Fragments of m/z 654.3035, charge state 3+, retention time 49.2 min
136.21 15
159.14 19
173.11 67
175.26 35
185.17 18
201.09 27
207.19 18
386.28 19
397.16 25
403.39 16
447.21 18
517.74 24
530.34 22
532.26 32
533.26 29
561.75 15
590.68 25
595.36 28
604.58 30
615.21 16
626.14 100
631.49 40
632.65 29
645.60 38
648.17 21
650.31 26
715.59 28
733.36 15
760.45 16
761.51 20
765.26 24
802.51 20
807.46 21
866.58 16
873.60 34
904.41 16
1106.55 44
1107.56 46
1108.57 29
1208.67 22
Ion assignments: 175.26 [y1], 873.60 [y8], 532.26 [b5-H2O], 715.59 [y6], 765.26 [b16++], 530.34 [y4], 802.51 [y7], 207.19 [a2], 615.21 [b13-H2O++], 904.41 [b9], 136.21 [imm(Y)]
ID: AYDEAPDAALAASGQPEER
Confidence: 90%
Modified residues: none; Formula: C82H125N23O33; Calculated mass: 1959.8810 Da; Explained intensity: 24%; Bonds covered: 7 of 18; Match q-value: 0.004; Source protein: Glycine--tRNA ligase beta subunit (glyS, B7KUK7); Position in protein: 600-618; Organism: Methylorubrum extorquens; Measured neutral mass: 1959.889 Da; Order taken from the database: A1-A9, L10-A11, G14-Q15

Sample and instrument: Source species: Methylorubrum extorquens PA1. Sample conditions: strain: PA1; material: bacterial cells; setting: in planta (Arabidopsis thaliana phyllosphere). Proteins were subjected to digestion with trypsin. Mass spectrometer: Orbitrap Fusion. Fragmentation method: HCD. Expect fragment mass errors of up to 0.5 m/z.